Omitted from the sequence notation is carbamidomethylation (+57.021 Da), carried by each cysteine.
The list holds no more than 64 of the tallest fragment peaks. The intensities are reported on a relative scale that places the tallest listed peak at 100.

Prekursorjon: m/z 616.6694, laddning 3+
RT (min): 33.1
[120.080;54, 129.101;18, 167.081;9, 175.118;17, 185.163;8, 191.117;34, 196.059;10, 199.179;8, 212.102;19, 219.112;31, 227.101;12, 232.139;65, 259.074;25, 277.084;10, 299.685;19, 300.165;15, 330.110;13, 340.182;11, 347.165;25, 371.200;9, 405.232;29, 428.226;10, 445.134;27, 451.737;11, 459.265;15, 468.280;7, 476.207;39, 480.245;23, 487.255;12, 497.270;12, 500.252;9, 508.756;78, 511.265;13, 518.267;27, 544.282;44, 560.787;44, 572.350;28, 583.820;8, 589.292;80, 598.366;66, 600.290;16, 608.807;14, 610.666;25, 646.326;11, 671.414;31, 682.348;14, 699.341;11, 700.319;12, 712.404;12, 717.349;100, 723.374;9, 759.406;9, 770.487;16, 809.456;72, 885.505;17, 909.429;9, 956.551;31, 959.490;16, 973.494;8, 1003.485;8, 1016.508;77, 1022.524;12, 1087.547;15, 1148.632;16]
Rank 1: QPGTSTKPELPNPNLVR
Confidence: fairly high, 90%
Elemental formula: C80H134N24O26; Precursor error: -2.0 ppm; Source protein: E3 ubiquitin-protein ligase hecd-1 (hecd-1, V6CLA2); Protein positions: 483-499; Taxon: Caenorhabditis elegans
Fragment ions: y1 (175.118), y5 (598.366), y5^2 (299.685), y6 (712.404), y7 (809.456), y7^2 (405.232), y10 (1148.632), b7-18 (682.348), b9-17 (909.429), b10-18^2 (511.265), p-18^3 (610.666)

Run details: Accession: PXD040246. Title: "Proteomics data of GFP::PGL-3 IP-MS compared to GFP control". Source species: Caenorhabditis elegans. Embryo extracts incubated with GFP-Trap beads, washed, boiled in SDS buffer, SDS-PAGE and in-gel digestion; nanoLC (C18, 73-min gradient) on Orbitrap Exploris 480 with FAIMS Pro (CV -45/-65), DDA, label-free quantification. The enzyme used for digestion was trypsin. Fragment spectra were generated by HCD and measured on Orbitrap Exploris 480.